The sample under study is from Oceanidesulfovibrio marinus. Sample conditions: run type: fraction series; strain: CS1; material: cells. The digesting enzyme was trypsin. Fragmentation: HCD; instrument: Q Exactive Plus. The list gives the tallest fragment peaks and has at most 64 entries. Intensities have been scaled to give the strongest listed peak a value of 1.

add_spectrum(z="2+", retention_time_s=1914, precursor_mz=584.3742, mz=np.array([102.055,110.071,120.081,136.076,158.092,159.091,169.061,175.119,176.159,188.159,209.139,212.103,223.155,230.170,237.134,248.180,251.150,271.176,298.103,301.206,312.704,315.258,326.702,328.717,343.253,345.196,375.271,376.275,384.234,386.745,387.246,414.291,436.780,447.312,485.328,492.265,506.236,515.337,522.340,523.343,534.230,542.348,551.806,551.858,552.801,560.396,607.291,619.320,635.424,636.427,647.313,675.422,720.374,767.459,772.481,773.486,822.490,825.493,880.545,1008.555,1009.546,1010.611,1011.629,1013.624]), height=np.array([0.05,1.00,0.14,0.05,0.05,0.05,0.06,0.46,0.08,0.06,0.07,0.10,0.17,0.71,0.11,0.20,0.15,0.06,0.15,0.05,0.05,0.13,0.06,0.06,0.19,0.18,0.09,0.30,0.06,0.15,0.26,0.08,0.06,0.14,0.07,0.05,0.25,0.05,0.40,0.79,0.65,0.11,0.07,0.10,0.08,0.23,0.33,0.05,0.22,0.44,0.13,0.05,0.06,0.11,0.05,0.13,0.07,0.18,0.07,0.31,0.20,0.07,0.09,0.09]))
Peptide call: [+229.1629]-IAAGPQIIR
Assignment confidence: highly likely, 90%
Other possibilities: n/a
Modifications: a TMT 6/10/11-plex tag on the N-terminus; Formula: C50[13C]4H95N14[15N]O13; Calculated mass: 1166.7338 Da; Explained intensity: 20%; Cleavages seen: 7 of 8; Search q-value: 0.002; Protein: Orotidine 5'-phosphate decarboxylase (pyrF, A0ABX6NIA8); Location: 45-53; Peptide ends: one end was not made by the enzyme
Assigned peaks: 158.092 is y1-NH3, 175.119 is y1, 230.170 is intact tag, 271.176 is y2-NH3, 315.258 is a1, 343.253 is b1, 414.291 is b2, 485.328 is b3, 542.348 is b4, 767.459 is b6, 825.493 is y8, 880.545 is b7